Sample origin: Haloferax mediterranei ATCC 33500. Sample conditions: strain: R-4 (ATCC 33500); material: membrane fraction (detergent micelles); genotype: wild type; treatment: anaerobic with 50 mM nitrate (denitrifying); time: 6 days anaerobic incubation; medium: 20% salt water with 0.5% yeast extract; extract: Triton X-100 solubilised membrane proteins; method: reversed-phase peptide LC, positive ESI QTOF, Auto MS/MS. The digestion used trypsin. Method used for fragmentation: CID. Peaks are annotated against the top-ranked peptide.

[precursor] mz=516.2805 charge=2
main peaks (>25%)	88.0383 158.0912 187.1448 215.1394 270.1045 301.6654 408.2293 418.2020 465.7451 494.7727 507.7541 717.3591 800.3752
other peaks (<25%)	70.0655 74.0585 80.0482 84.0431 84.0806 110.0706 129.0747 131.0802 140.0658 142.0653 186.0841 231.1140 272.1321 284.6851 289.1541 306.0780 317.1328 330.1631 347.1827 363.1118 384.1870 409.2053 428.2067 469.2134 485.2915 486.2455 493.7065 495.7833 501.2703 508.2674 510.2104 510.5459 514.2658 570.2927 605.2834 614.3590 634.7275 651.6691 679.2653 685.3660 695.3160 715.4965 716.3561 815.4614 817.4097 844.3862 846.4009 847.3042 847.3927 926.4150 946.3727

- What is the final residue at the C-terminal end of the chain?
  Residue: arginine (R).

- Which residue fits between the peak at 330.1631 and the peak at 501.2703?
  Taking the difference yields 171.1072, in agreement with lysine (K) with carbamylation, residue mass 171.1008.

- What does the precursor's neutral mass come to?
  1030.546 Da, from (m/z − 1.00728) × 2.

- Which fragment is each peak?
  289.1541 -> y2+ +NR, 418.2020 -> y3+ +E, 817.4097 -> y6+ +DK[Carbamyl]L, 409.2053 -> y6++, 465.7451 -> y7++ +L, 215.1394 -> b2+ +TL, 330.1631 -> b3+ +D, 501.2703 -> b4+ +K[Carbamyl], 614.3590 -> b5+ +L, 158.0912 -> y1-NH3+, 272.1321 -> y2-NH3+, 514.2658 -> y4-NH3+, 685.3660 -> y5-NH3+, 800.3752 -> y6-NH3+, 74.0585 -> a1+, 187.1448 -> a2+, 507.7541 -> precursor-NH3++, 84.0431 -> immonium E-H2O, 88.0383 -> immonium D

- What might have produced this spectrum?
  TLDK[Carbamyl]LENR, fairly high

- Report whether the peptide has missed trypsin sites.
  No.